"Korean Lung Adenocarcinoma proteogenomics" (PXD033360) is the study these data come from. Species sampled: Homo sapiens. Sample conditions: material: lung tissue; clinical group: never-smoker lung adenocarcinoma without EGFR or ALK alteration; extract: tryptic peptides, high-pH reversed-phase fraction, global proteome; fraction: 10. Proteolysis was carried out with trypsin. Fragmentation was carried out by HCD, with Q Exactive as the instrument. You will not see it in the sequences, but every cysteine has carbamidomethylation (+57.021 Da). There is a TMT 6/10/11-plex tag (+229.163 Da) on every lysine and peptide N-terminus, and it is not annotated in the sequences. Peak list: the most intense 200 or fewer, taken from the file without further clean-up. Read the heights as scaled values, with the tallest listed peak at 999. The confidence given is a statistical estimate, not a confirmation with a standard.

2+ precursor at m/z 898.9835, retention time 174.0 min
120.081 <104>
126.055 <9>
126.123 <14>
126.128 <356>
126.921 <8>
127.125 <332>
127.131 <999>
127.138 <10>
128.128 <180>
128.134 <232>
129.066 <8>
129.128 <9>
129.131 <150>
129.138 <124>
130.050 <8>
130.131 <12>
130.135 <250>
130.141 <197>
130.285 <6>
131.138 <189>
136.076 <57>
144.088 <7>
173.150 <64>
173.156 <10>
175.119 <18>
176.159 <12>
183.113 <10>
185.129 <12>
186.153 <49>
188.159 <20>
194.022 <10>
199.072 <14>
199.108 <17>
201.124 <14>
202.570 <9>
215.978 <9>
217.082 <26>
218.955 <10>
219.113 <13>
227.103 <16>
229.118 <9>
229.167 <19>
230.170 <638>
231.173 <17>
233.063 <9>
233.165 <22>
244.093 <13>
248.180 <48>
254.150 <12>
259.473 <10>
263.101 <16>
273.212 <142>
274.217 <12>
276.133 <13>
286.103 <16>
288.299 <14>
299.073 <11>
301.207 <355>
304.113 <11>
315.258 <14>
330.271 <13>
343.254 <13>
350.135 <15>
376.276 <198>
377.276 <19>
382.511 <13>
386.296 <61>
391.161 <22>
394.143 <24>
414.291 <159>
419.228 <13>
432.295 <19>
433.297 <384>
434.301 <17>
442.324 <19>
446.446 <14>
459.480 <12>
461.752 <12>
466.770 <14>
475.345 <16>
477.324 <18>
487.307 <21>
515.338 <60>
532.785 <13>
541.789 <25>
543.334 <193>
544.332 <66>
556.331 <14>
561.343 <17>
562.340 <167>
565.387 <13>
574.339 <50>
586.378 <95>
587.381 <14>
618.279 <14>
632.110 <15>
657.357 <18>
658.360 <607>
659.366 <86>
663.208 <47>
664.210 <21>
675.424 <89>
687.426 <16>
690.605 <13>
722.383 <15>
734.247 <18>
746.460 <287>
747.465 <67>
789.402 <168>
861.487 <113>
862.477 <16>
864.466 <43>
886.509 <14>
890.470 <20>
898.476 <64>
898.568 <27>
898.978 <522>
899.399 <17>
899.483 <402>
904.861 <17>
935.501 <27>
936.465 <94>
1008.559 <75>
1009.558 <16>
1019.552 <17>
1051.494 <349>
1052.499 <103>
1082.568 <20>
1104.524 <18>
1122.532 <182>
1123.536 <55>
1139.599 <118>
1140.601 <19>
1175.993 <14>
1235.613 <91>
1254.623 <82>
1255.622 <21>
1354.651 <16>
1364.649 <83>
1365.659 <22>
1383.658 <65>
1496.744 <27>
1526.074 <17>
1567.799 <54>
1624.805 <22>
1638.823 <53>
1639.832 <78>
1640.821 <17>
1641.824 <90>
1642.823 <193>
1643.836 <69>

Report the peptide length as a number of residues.
12 amino acid residues.

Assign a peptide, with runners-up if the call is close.
ALEDMFDALEGK (0.90)

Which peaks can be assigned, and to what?
tag reporter (127.131); whole tag (230.170); b4 (658.360); prec^2 (898.978); prec^2 13C (899.483); y2 (433.297); tag reporter (126.128); b1 (301.207); b7 (1051.494); tag reporter (127.125); y5 (746.460); tag reporter (130.135); tag reporter (128.134); y1 (376.276); tag reporter (130.141); b3 (543.334); tag reporter (131.138); b8 (1122.532); tag reporter (128.128); b5 (789.402); y3 (562.340); b2 (414.291); tag reporter (129.131); a1 (273.212); tag reporter (129.138); y8 (1139.599); y6 (861.487); immonium F (120.081); b7 13C (1052.499); b6 (936.465); b9 (1235.613); y4 (675.424); b4 13C (659.366); b10 (1364.649); y9 (1254.623); y7 (1008.559); y5 13C (747.465); y3-H2O (544.332); y10 (1383.658); a2 (386.296); a3 (515.338); b8 13C (1123.536); y11 (1496.744); internal DMF (394.143); b10 13C (1365.659); y9 13C (1255.622); prec-NH3^2 (890.470); y1 13C (377.276); y8 13C (1140.601); b8-H2O (1104.524); y2 13C (434.301); whole tag 13C (231.173); y7 13C (1009.558); internal FD (263.101); tag reporter (126.123); a1 13C (274.217); internal AL (185.129); tag reporter (130.131); tag reporter (127.138); tag reporter (129.128)

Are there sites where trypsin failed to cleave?
No missed cleavages.